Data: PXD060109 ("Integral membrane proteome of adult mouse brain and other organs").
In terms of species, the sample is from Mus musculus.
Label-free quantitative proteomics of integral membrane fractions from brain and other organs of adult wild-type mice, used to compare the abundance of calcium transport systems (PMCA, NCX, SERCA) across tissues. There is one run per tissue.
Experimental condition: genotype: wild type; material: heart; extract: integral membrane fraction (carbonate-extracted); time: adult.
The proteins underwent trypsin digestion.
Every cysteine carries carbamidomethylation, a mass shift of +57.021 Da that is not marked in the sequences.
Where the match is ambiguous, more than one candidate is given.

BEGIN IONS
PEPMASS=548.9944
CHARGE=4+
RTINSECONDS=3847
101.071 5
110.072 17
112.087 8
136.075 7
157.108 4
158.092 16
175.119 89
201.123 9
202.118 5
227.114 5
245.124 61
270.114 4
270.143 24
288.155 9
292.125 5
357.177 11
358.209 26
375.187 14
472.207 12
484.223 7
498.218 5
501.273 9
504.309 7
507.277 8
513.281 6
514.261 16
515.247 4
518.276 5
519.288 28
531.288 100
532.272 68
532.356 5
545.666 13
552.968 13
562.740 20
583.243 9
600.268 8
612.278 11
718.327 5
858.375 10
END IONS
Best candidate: RFFES(fo)YHEVPDGTQCHR - 55% or (fo)-RFFESYHEVPDGTQCHR - 25%
Same sequence; the site is what is uncertain.
Protein: NADH dehydrogenase [ubiquinone] 1 alpha subcomplex subunit 11 (Ndufa11, Q9D8B4)
Measured neutral mass: 2191.948 Da
Annotated peaks, taking the likeliest candidate: y1 = 175.119 | b8^2+ = 562.740 | immonium H = 110.072 | y1-NH3 = 158.092 | y3 = 472.207 | b9^2+ = 612.278 | b6 = 858.375 | y4-NH3 = 583.243 | y4 = 600.268 | immonium R-NH3 = 112.087 | immonium Y = 136.075 | b7^2+ = 498.218 | y4-NH3^2+ = 292.125 | b11^2+ = 718.327 | immonium Q = 101.071 | y1-H2O = 157.108